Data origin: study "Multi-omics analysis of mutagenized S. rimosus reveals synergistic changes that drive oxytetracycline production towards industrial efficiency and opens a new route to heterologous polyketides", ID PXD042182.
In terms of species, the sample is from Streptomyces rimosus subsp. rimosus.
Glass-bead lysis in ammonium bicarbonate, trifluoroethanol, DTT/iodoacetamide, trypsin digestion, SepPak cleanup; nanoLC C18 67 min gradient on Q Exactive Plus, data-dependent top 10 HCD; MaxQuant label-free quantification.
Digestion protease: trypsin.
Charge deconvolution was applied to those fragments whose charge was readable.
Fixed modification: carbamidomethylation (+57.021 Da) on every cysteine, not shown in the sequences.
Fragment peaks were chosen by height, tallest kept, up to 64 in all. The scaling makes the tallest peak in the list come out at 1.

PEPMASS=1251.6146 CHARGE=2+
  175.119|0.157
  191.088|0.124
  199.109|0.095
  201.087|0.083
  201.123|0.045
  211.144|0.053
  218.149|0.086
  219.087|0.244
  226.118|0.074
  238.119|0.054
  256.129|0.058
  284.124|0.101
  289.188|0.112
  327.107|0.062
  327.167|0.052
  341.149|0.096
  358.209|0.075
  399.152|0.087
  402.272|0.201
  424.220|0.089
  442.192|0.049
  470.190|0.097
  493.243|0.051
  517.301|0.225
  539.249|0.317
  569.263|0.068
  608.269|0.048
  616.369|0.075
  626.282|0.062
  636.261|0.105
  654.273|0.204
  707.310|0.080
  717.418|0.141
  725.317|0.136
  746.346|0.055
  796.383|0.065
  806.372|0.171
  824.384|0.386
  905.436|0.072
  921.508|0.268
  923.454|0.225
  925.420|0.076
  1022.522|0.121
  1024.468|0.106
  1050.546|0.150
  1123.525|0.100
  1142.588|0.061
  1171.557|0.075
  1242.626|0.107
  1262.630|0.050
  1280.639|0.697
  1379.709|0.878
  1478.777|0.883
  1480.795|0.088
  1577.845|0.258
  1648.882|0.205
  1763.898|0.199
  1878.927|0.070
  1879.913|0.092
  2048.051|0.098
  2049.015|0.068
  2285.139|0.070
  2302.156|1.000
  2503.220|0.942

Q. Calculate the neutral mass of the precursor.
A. M = (m/z − 1.00728) × 2 = 2501.215 Da.

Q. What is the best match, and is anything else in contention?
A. AEPTGPADDAVVVETEGFTVDLAAK
Est. probability: 99%

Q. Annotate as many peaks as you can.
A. 218.149 y2, 289.188 y3, 402.272 y4, 517.301 y5, 616.369 y6, 717.418 y7, 921.508 y9, 1050.546 y10, 1280.639 y12, 1379.709 y13, 1478.777 y14, 1577.845 y15, 1648.882 y16, 1763.898 y17, 1878.927 y18, 2302.156 y23, 201.087 b2, 1024.468 b11, 1123.525 b12, 201.123 y2-NH3, 1262.630 y12-H2O, 2285.139 y23-NH3, 1142.588 y23-H2O^2, 1242.626 precursor-H2O^2, 199.109 PT internal, 226.118 GPA internal, 238.119 PTG-H2O internal, 256.129 PTG internal, 284.124 PAD internal, 327.167 TGPA internal, 341.149 GPAD internal, 399.152 PADD internal, 424.220 PTGPA internal, 470.190 PADDA internal, 539.249 PTGPAD internal

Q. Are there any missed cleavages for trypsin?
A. The peptide contains none.

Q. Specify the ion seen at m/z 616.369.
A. m/z 616.369 is assigned as y6, that is, the last 6 residues (VDLAAK), charge 1+.

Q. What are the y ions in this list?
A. y2, y3, y4, y5, y6, y7, y9, y10, y12, y13, y14, y15, y16, y17, y18 and y23.

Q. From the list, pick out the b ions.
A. b2, b11 and b12.